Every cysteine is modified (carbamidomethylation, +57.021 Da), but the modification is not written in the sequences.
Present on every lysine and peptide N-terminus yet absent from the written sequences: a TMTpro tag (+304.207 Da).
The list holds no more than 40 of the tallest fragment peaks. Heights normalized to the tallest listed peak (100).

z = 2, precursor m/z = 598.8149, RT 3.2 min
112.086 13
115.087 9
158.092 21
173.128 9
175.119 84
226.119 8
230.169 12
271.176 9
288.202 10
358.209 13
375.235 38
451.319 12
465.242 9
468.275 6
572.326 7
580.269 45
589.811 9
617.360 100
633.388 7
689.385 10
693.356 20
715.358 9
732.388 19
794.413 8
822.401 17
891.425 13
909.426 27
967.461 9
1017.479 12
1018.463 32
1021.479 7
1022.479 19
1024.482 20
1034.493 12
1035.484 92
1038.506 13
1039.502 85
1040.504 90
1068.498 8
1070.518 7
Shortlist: {"CDLESLR": "very strong"}
Mods: only the fixed ones
Error: -3.3 ppm
Intensity explained: 48%
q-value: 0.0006
Protein match: Glial fibrillary acidic protein (GFAP, P14136)
Position in protein: 294-300
Precursor neutral mass: 1195.615 Da
Peptide ends: one end was not made by the enzyme
Labelled peaks:
617.360: y5
175.119: y1
580.269: b2
375.235: y3
909.426: b5
158.092: y1-17
693.356: b3
732.388: y6
822.401: b4
358.209: y3-17
112.086: immonium R-17
891.425: b5-18
288.202: y2
589.811: p-18(2+)
271.176: y2-17
715.358: y6-17
465.242: b1

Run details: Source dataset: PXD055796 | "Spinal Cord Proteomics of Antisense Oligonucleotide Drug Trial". The sample under study is from Homo sapiens. Conditions of this sample: run type: fraction series; material: spinal cord tissue; extract: high-pH reversed-phase peptide fraction; fraction: 55. Proteins were digested with trypsin. The mass spectrometer used was Orbitrap Astral, with HCD as the fragmentation method.